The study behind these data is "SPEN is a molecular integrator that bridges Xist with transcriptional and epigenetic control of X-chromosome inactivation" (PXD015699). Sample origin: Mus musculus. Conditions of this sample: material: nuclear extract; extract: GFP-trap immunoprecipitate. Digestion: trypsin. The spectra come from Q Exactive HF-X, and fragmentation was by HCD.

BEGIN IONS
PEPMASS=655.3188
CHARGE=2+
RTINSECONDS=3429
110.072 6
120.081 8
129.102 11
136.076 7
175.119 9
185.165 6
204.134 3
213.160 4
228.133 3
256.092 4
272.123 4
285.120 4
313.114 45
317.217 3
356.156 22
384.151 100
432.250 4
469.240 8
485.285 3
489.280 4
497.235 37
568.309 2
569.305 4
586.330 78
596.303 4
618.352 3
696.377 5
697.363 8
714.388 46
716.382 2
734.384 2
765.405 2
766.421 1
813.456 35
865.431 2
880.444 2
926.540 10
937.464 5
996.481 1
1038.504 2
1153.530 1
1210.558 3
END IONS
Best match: VGDTGDFSVDLGK
Confidence: 0.90
Mods: none
Matched intensity: 12%
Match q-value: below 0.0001
Protein's organism: Mus musculus
Precursor neutral mass: 1308.623 Da
Residues whose order the peaks leave open: S8-V9, G12-K13
Peak identities: {"204.134": "y(2)", "317.217": "y(3)", "432.250": "y(4)", "618.352": "y(6)", "765.405": "y(7)", "880.444": "y(8)", "937.464": "y(9)", "469.240": "y(9) 2+", "1038.504": "y(10)", "1153.530": "y(11)", "1210.558": "y(12)", "272.123": "b(3)", "129.102": "a(2)", "120.081": "imm. F"}